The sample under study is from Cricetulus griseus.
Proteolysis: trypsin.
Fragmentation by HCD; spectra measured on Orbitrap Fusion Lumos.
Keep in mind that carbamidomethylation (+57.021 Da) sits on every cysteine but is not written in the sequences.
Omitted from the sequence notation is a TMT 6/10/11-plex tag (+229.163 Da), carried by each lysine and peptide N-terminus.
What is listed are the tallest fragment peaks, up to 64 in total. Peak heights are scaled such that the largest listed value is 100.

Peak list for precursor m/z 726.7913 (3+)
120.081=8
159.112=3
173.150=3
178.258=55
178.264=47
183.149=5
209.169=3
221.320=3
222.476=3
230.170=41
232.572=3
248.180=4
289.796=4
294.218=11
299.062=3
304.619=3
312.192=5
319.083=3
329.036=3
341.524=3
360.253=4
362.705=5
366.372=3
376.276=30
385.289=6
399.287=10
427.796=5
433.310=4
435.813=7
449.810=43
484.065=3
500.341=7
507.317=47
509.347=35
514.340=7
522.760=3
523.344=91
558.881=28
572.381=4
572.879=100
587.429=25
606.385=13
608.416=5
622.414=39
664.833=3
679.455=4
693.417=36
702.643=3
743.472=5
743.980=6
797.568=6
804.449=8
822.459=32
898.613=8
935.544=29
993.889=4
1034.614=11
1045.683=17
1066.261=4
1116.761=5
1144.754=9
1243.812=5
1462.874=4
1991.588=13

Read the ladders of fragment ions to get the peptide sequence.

Given a precursor m/z of 726.7913 and a charge of 3+, the neutral mass equals 2177.352 Da.

The y ions, taken from the C-terminus, build up from water plus a proton (19.018):
y1 376.276: +357.258 = K(+229.16)
y2 507.317: +131.041 = M
y3 606.385: +99.068 = V
y4 693.417: +87.032 = S
y5 822.459: +129.042 = E
y6 935.544: +113.085 = L/I
y7 1034.614: +99.070 = V
The gap from the last y ion to the whole peptide (MH+) is 1143.75, which corresponds to unidentified residues

b series read N-terminus first; origin at a proton (1.007):
b1 587.429: +586.422 = K(+229.16) with the terminal +229.16
b3 797.568: +210.139 = a gap, perhaps L/I + P
b4 898.613: +101.045 = T
b5 1045.683: +147.070 = F
b6 1144.754: +99.071 = V
b7 1243.812: +99.058 = V

The steps fix K<gap 210.139>TFVVLESVMK, where a mass stands for residues that they leave open. L stands for leucine or isoleucine, which have the same mass.

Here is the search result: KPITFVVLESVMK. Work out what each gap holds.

PI weighs 210.137, for the gap of 210.139.
Calculated mass 2177.347 Da; observed 2177.352 Da.

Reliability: 99%
Annotated peaks: 120.081 -> imm. F | 230.170 -> intact tag | 294.218 -> b(1)²⁺ | 312.192 -> internal PIT | 376.276 -> y(1) | 399.287 -> b(3)²⁺ | 449.810 -> b(4)²⁺ | 507.317 -> y(2) | 514.340 -> b(5)-H2O²⁺ | 523.344 -> b(5)²⁺ | 572.879 -> b(6)²⁺ | 587.429 -> b(1) | 606.385 -> y(3) | 622.414 -> b(7)²⁺ | 693.417 -> y(4) | 743.472 -> b(9)²⁺ | 743.980 -> b(9)²⁺ iso1 | 797.568 -> b(3) | 804.449 -> y(5)-H2O | 822.459 -> y(5) | 898.613 -> b(4) | 935.544 -> y(6) | 1034.614 -> y(7) | 1045.683 -> b(5) | 1116.761 -> a(6) | 1144.754 -> b(6) | 1243.812 -> b(7)